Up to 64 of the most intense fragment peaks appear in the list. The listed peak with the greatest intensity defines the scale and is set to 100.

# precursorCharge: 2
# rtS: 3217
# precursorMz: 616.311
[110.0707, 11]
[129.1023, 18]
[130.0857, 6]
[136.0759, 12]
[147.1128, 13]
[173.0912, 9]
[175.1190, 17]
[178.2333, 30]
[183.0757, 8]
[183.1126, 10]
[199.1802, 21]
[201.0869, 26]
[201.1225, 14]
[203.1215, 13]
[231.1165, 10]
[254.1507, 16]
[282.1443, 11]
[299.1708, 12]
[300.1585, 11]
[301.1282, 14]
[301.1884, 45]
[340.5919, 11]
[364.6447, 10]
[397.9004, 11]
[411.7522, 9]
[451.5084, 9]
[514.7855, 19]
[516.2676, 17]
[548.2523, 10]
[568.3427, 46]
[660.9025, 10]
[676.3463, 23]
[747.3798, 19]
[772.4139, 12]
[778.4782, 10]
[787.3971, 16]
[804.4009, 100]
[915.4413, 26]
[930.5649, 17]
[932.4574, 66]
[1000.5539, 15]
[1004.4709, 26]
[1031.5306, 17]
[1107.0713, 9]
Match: EAVQGASDLWR (firm, 99%)
Molecular formula: C53H82N16O18 | Cleavages seen: 6 of 10 | Stretches of unproven order: E1-A2, S7-W10
Interpreted peaks: a2 173.0912 | y1 175.1190 | b2-H2O 183.0757 | b2 201.0869 | b3-H2O 282.1443 | internal-AVQ 299.1708 | b3 300.1585 | y9^2+ 516.2676 | y5 676.3463 | y6 747.3798 | y7 804.4009 | y8-NH3 915.4413 | y8 932.4574 | y9 1031.5306

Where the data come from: The protease used was trypsin. Acquisition details: instrument Orbitrap Fusion Lumos, fragmentation HCD.